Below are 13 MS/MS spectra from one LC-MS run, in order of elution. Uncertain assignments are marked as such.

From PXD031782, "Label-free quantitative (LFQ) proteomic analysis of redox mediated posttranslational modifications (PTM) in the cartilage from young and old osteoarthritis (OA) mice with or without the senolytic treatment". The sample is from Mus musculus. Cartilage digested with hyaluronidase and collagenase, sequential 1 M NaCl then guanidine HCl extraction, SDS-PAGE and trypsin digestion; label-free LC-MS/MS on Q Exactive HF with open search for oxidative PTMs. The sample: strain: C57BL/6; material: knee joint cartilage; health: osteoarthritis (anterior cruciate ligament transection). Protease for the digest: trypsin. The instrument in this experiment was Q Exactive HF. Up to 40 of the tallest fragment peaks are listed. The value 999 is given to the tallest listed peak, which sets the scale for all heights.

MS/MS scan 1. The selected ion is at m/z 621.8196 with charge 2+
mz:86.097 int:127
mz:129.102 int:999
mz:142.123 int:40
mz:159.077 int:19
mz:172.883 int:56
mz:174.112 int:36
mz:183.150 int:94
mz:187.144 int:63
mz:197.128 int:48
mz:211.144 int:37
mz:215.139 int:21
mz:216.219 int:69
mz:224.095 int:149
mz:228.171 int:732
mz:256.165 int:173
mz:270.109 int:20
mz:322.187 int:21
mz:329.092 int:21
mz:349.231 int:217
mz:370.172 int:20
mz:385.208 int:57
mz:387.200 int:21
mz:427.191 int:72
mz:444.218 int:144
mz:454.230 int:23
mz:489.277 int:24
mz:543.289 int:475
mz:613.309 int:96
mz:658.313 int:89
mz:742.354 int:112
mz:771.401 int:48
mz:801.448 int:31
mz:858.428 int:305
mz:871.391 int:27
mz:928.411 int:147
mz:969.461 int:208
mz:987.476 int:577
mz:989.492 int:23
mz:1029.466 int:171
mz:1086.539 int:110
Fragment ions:
  129.102 a1
  228.171 a2
  987.476 y9
  543.289 y5
  858.428 y8
  969.461 y9-H2O
  256.165 b2
  444.218 y4
  86.097 immonium L/I
  1086.539 y10
  613.309 prec-NH3 2+
  658.313 y6
  427.191 y4-NH3
  385.208 b3
  771.401 y7
  454.230 b4-H2O
  387.200 y3
  370.172 y3-NH3
  270.109 int GPD
Best candidate: (cam)-VVESLDVGPDR (fairly high)
Formula: C52H87N15O20
Protein: Collagen alpha-3(VI) chain (Col6a3, E9PWQ3)

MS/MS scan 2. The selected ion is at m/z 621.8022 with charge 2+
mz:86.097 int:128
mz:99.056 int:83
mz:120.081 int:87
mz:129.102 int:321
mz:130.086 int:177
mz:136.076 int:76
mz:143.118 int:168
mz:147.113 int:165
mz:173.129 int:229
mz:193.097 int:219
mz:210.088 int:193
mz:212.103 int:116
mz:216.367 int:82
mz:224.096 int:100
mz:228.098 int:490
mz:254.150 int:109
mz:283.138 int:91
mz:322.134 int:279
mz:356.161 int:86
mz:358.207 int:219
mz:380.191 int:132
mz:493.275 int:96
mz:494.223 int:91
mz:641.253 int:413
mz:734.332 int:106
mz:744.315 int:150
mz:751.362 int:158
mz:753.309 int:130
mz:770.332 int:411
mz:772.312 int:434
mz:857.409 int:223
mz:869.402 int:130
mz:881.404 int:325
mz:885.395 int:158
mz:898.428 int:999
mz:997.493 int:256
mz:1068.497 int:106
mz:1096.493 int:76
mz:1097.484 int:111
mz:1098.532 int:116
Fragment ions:
  898.428 y7
  228.098 b3-H2O
  772.312 b7
  881.404 y7-NH3
  129.102 y1-H2O
  997.493 y8
  358.207 y3
  130.086 y1-NH3
  147.113 y1
  885.395 b8
  751.362 y6
  744.315 a7
  86.097 immonium L/I
  212.103 int PN
  1098.532 y9
  1068.497 a10
  734.332 y6-NH3
  120.081 immonium F
  1096.493 b10
Best candidate: GSTVFEELPNK + a sodium ion in place of a proton (+21.982 Da) (site open) (fairly high)
Protein: Lactotransferrin (Ltf, P08071)

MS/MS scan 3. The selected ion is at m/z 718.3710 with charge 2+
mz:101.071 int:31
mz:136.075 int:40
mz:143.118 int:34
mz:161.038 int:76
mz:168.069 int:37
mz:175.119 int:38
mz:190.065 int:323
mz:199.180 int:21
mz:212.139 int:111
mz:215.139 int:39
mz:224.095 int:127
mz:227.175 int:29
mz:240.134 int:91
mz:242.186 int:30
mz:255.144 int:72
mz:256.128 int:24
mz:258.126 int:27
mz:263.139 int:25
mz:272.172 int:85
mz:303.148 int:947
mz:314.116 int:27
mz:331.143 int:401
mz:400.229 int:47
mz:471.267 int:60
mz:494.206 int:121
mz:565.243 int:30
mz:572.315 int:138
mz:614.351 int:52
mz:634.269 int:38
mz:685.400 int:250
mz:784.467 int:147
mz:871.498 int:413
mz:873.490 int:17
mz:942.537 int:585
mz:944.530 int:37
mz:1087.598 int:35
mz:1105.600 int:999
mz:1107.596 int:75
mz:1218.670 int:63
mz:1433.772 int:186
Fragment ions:
  1105.600 y10
  303.148 a2
  942.537 y9
  871.498 y8
  331.143 b2
  190.065 a1
  685.400 y6
  784.467 y7
  572.315 y5
  494.206 b3
  272.172 y2
  255.144 y2-NH3
  471.267 y4
  400.229 y3
  136.075 immonium Y
  215.139 int LT
  175.119 y1
  634.269 b5-H2O
  1087.598 y10-H2O
  101.071 immonium Q
  565.243 b4
Best candidate: (cam)-C(cam)LYASVLTAQPR (medium)

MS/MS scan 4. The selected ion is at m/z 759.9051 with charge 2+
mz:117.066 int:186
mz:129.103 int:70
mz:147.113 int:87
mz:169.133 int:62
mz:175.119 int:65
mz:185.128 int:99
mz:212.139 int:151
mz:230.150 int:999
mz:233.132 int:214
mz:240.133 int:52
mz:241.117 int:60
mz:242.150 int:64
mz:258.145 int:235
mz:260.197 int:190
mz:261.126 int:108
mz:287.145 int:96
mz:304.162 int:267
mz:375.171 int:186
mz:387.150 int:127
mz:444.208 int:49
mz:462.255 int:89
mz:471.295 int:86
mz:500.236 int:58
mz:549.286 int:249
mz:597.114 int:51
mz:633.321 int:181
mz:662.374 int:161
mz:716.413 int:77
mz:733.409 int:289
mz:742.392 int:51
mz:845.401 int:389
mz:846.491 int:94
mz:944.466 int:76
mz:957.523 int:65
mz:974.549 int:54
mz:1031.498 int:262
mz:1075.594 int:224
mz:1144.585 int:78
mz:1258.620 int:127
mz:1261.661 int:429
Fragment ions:
  230.150 a2
  1261.661 y12
  733.409 y7
  549.286 y5
  258.145 b2
  1075.594 y10
  260.197 y2
  117.066 a1
  662.374 y6
  185.128 int LA
  846.491 y8
  462.255 y4
  147.113 y1
  1144.585 b11
  129.103 y1-H2O
  957.523 y9-NH3
  242.150 int QL
  974.549 y9
  240.133 b2-H2O
  444.208 b4
Best candidate: (cam)-SLGETQLALSSDLK (low)

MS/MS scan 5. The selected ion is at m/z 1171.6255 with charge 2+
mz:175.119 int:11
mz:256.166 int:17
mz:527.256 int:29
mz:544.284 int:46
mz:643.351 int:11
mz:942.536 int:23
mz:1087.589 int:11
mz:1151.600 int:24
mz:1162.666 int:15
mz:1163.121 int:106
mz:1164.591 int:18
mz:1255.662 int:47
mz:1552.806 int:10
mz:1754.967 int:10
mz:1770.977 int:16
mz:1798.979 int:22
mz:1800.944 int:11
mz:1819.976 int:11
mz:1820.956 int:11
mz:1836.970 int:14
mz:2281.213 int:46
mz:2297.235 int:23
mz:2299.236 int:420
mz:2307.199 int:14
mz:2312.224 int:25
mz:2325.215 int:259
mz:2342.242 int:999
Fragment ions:
  2342.242 prec
  1163.121 prec-NH3 2+
  1255.662 y12
  544.284 y5
  527.256 y5-NH3
  942.536 y9
  1798.979 b17
  256.166 b2
  1770.977 a17
  643.351 y6
  175.119 y1
  1087.589 b10
  1819.976 y18-NH3
  1552.806 y15-NH3
Best candidate: (carb)-IVYSPVAGTRPSESIVVPGNTR (low)

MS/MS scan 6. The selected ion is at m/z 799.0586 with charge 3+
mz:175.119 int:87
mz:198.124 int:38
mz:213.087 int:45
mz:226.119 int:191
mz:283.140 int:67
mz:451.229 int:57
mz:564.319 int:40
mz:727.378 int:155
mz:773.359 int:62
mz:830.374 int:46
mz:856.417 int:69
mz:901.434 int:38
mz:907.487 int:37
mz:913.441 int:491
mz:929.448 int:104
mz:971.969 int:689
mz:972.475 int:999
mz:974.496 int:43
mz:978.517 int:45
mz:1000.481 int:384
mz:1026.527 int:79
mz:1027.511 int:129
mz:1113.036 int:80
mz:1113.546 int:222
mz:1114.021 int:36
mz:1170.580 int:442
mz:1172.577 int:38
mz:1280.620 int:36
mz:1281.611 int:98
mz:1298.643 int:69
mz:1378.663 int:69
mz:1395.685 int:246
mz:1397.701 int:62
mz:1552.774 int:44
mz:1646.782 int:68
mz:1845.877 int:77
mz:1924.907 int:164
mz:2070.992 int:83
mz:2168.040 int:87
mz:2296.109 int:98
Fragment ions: no ion series assigned
Best candidate: none found

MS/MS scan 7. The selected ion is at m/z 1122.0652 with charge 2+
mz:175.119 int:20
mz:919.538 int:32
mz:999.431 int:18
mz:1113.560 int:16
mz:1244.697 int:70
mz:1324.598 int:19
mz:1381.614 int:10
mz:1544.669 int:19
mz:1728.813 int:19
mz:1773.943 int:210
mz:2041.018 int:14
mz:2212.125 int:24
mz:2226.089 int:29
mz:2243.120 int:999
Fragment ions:
  2243.120 prec
  1773.943 y16
  1244.697 y12
  919.538 y9
  175.119 y1
  1544.669 b14
  1324.598 b12
  1728.813 b16
  999.431 b9
  1113.560 prec-NH3 2+
  1381.614 b13
Best candidate: SN(-nh3)GLDC(cam)VNRPVEGYLAVAAVR (very low)

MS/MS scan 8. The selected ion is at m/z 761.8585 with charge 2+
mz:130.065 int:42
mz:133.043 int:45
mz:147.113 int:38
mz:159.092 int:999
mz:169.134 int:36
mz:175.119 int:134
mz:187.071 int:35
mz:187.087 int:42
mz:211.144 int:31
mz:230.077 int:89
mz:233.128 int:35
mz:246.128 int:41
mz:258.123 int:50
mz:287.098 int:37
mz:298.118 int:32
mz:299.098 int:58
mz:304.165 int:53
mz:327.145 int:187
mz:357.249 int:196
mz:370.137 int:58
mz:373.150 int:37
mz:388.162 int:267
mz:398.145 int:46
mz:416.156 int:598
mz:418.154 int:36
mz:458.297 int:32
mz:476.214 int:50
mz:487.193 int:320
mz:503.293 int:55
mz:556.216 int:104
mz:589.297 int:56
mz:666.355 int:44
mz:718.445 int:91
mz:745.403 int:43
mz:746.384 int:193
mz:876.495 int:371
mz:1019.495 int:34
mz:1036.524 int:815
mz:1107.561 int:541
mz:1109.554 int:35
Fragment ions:
  159.092 immonium W
  1036.524 y8
  416.156 b3
  1107.561 y9
  876.495 y7
  487.193 b4
  388.162 a3
  746.384 y6-NH3
  175.119 y1
  230.077 b2
  589.297 int PYSQL
  503.293 y4
  258.123 int WA
  476.214 int PYSQ
  398.145 b3-H2O
  133.043 immonium C(cam)
  666.355 y5
  745.403 y6-H2O
  418.154 int WAC(cam)
  1019.495 y8-NH3
  211.144 int IP
Best candidate: (carb)-GEWAC(cam)IPYSQLR (fairly high)
Formula: C67H99N19O20S
Protein: Fibronectin (Fn1, P11276)

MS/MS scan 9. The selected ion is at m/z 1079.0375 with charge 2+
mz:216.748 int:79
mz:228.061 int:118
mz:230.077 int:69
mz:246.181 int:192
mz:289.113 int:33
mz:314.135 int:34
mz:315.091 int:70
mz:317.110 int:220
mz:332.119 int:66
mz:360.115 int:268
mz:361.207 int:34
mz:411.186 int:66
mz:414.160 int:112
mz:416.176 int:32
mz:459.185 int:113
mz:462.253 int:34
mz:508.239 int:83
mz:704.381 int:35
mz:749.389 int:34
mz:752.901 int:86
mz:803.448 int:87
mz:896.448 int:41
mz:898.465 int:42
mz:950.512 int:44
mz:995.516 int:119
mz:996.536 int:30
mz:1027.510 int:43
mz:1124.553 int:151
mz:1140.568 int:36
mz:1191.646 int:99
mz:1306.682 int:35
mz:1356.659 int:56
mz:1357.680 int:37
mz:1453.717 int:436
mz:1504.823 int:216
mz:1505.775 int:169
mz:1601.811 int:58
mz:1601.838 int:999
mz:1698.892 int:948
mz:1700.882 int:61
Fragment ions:
  1601.838 y14
  1698.892 y15
  360.115 b3
  246.181 y2
  228.061 b2-H2O
  459.185 b4
  1191.646 y10
  803.448 y7
  752.901 y13 2+
  508.239 int PPPTD
  230.077 int DN
  332.119 a3
  411.186 int PPTD
  950.512 y8
  704.381 y6
  1306.682 y11
  361.207 y3
  314.135 int PTD
  462.253 y4
Best candidate: (carb)-SDNVPPPTDLQFVELTDVK (fairly high)
Formula: C95H149N23O34
Protein: Fibronectin (Fn1, P11276)

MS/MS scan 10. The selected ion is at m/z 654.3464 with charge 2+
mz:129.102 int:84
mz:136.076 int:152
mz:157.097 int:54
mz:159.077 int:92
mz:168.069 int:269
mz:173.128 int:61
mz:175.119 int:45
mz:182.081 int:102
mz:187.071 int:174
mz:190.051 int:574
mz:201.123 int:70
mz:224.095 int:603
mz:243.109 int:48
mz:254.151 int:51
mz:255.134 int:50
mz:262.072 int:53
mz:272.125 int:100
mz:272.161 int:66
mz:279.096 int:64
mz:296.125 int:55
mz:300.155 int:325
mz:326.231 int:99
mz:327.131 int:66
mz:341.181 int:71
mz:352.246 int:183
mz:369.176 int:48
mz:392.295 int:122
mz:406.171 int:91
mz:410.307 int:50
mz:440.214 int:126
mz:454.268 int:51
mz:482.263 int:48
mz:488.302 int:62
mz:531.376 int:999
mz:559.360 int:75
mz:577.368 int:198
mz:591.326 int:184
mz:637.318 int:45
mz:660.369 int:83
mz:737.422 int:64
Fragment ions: no ion series assigned
Best candidate: unidentified

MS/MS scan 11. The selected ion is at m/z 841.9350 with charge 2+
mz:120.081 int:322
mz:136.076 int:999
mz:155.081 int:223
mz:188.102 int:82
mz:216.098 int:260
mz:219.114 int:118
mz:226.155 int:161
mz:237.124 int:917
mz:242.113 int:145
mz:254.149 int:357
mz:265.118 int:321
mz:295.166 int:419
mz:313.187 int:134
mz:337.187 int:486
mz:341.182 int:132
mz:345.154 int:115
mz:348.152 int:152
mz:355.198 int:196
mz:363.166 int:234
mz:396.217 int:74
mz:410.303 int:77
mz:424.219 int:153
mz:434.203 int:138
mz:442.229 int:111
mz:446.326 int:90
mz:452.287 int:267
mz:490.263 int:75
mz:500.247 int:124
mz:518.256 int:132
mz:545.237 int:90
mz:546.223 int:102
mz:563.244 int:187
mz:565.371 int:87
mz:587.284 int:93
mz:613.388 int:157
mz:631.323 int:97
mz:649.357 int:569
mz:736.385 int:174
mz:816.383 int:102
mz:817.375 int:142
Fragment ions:
  136.076 immonium Y
  237.124 int TY-CO
  649.357 y6
  295.166 y2
  254.149 int PGV
  120.081 immonium F
  265.118 int TY
  216.098 b2
  363.166 b3
  155.081 int PG
  355.198 int GLSP
  563.244 b5
  736.385 y7
  242.113 int SPG
  817.375 b8-NH3
  434.203 b4
  341.182 int SPGV
  219.114 int FA
  345.154 b3-H2O
  816.383 b8-H2O
  546.223 b5-NH3
  545.237 b5-H2O
  188.102 a2
  396.217 y3
Best candidate: NTFAEITGLSPGVTYL (high)
Formula: C77H119N17O25
Protein: Fibronectin (Fn1, P11276)

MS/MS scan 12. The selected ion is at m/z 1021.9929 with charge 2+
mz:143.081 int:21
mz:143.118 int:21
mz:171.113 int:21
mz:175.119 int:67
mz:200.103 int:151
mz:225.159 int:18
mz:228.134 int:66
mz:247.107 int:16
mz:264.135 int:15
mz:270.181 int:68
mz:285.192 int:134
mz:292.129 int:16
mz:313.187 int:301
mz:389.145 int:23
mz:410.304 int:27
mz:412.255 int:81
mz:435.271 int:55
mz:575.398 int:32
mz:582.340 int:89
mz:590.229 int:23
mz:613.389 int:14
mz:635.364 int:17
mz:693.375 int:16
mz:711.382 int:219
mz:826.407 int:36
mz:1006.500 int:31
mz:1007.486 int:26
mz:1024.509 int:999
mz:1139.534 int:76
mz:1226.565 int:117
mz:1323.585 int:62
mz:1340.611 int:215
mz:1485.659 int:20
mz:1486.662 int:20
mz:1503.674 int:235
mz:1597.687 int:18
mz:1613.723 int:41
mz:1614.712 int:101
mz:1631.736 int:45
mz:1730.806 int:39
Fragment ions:
  1024.509 y8
  313.187 b3
  1503.674 y12
  711.382 y5
  1340.611 y11
  200.103 b2
  285.192 a3
  1226.565 y10
  1614.712 y13-NH3
  582.340 y4
  412.255 b4
  1139.534 y9
  270.181 int GLV
  175.119 y1
  228.134 int VQ
  1323.585 y11-NH3
  435.271 y3
  1631.736 y13
  1613.723 y13-H2O
  1730.806 y14
  826.407 y6
  1006.500 y8-H2O
  1007.486 y8-NH3
  171.113 int GL
  143.081 b1
  143.118 int GL-CO
  1486.662 y12-H2O M+1
  1485.659 y12-H2O
  292.129 int QY
  693.375 y5-H2O
  264.135 int QY-CO
Best candidate: (carb)-VGLVQYNSDPTDEFFLR (fairly high)
Formula: C92H135N23O30
Protein: Collagen alpha-3(VI) chain (Col6a3, E9PWQ3)

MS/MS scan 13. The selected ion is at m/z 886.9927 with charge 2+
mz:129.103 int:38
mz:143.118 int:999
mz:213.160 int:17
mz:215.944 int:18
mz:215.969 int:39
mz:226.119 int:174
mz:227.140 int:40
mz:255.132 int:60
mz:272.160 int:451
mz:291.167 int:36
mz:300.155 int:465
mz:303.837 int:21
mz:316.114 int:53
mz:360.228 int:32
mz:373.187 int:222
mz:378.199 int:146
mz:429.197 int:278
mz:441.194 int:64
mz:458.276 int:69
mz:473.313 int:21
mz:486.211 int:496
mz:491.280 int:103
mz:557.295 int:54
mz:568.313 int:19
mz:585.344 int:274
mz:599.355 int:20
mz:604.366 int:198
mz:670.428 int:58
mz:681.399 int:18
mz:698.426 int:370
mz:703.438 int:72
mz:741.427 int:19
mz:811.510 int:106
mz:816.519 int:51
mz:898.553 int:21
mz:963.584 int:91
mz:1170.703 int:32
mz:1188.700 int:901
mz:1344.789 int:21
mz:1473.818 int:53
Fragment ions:
  143.118 a1
  1188.700 y11
  300.155 b2
  272.160 a2
  698.426 int PQFLVL
  429.197 b3
  373.187 int PQF
  604.366 y6
  226.119 int PQ
  378.199 y4
  491.280 y5
  963.584 y9
  703.438 y7
  1473.818 y14
  316.114 int EEG
  816.519 y8
  129.103 y1-H2O
  291.167 y3
  360.228 int FLV
  473.313 int FLVL
  1344.789 y13
  213.160 int LV
Best candidate: (cam)-IEEGVPQFLVLISSGK (medium)